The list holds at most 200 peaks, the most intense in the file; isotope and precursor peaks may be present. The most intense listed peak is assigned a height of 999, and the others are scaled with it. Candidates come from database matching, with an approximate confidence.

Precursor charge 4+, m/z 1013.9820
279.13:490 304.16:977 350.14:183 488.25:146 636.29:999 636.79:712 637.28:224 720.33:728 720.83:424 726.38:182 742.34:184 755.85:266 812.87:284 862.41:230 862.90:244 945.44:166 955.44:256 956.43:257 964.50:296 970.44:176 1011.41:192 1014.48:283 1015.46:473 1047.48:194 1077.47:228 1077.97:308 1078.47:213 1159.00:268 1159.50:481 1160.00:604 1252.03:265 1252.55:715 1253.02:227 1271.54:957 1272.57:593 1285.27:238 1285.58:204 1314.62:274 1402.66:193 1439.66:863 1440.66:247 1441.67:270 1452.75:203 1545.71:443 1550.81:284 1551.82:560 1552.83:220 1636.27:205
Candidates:
1) ISVDDALLHPYINVWYDEGEVNAPAPGPYDHSVDER | 90%
Elemental formula: C182H262N46O60
Precursor error: +3.1 ppm
Matched intensity: 63%
Bonds covered: 13 of 35
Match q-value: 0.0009
Fragment assignments: 636.29: y11^2+, 304.16: y2, 1271.54: y11, 1439.66: y13, 720.33: y13^2+, 636.79: y11^2+ iso1, 1160.00: y21^2+ iso2, 1159.50: y21^2+ iso1, 720.83: y13^2+ iso1, 1077.97: y20^2+ iso1, 964.50: b9, 812.87: y15^2+, 1550.81: b14, 1441.67: y13 iso2, 1159.00: y21^2+, 755.85: y14^2+, 1252.03: y22^2+, 955.44: y18^2+, 1440.66: y13 iso1, 862.90: y16^2+ iso1, 862.41: y16^2+, 1077.47: y20^2+, 637.28: y11^2+ iso2, 1078.47: y20^2+ iso2, 742.34: y6, 726.38: b13^2+, 488.25: internal-PYIN

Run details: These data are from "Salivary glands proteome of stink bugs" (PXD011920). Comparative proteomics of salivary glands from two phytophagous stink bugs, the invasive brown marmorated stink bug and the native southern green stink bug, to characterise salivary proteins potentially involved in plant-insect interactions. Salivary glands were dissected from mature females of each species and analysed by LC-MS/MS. The sample: material: salivary glands (mature females); extract: soluble protein, trypsin digest. Proteolysis was carried out with trypsin. Measurements were performed with Q Exactive Plus as the instrument.